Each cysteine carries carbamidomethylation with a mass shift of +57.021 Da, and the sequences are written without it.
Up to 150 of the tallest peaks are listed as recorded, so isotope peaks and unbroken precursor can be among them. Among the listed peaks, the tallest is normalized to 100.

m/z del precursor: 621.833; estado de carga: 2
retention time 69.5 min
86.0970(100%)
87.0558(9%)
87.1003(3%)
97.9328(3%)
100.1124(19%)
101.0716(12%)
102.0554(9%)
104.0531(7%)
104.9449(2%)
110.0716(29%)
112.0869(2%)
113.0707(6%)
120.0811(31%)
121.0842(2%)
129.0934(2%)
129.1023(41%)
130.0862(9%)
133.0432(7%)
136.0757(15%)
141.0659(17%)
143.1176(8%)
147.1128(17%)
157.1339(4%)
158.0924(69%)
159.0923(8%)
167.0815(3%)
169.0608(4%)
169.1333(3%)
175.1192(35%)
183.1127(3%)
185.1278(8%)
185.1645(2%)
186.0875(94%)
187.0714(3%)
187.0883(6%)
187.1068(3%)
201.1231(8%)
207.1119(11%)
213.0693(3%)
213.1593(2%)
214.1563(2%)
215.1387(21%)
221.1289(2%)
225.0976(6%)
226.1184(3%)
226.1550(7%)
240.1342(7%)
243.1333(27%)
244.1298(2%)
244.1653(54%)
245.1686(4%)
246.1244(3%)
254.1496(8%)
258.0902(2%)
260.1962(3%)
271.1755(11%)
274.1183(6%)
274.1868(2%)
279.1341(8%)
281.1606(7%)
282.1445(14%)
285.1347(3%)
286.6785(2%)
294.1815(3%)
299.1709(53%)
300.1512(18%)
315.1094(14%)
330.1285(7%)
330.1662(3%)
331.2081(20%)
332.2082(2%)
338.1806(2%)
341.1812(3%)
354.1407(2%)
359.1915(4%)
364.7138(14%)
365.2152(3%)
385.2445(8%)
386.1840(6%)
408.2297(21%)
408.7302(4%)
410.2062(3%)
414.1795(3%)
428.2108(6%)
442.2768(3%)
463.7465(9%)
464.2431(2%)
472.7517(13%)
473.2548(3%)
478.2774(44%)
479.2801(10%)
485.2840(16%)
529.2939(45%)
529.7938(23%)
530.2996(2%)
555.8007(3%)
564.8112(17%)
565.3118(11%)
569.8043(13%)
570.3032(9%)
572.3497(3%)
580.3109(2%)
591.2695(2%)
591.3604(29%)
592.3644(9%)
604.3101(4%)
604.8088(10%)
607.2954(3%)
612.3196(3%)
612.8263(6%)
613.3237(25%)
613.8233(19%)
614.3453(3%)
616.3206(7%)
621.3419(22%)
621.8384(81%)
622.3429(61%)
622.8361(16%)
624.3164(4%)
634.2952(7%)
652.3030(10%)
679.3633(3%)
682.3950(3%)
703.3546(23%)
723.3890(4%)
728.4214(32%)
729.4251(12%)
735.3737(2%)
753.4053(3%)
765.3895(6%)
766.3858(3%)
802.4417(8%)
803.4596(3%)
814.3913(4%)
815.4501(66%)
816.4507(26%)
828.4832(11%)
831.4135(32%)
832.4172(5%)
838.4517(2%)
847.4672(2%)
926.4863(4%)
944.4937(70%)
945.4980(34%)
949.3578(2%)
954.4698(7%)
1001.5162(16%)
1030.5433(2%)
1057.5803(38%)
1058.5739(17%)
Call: NALESHIFGVR
Est. probability: 0.99
Formula: C55H87N17O16; Species: Nematostella vectensis; Neutral mass: 1241.651 Da
Fragment ions: immonium L/I 86.0970, a1 87.0558, immonium L/I iso1 87.1003, immonium E 102.0554, immonium H 110.0716, immonium R-NH3 112.0869, immonium F 120.0811, immonium F iso1 121.0842, int(AL-CO) 157.1339, a2 158.0924, b2-NH3 169.0608, y1 175.1192, int(AL) 185.1278, b2 186.0875, int(LE-CO) 215.1387, int(SH) 225.0976, int(LE) 243.1333, a3 271.1755, y2 274.1868, b3-H2O 281.1606, b3-NH3 282.1445, b3 299.1709, int(LES) 330.1662, y3 331.2081, y3 iso1 332.2082, int(SHI) 338.1806, int(ESH) 354.1407, y6^2 364.7138, y6^2 iso1 365.2152, y7^2 408.2297, y7^2 iso1 408.7302, b4-H2O 410.2062, b4 428.2108, y8-H2O^2 463.7465, y8^2 472.7517, y8^2 iso1 473.2548, y4 478.2774, y4 iso1 479.2801, y9^2 529.2939, y9^2 iso1 529.7938, y9^2 iso2 530.2996, y10-H2O^2 555.8007, y10^2 564.8112, y10^2 iso1 565.3118, y5 591.3604, y5 iso1 592.3644, precursor-H2O^2 612.8263, precursor-NH3^2 613.3237, precursor-NH3^2 iso1 613.8233, b6-H2O 634.2952, b6 652.3030, y6 728.4214, y6 iso1 729.4251, b7 765.3895, b7 iso1 766.3858, y7 815.4501, y7 iso1 816.4507, y8-H2O 926.4863, y8 944.4937, y8 iso1 945.4980, y9 1057.5803

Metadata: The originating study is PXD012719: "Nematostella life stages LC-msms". Taxonomy: Nematostella vectensis. Peptides were produced with trypsin as the protease. Data were collected with HCD fragmentation on Q Exactive.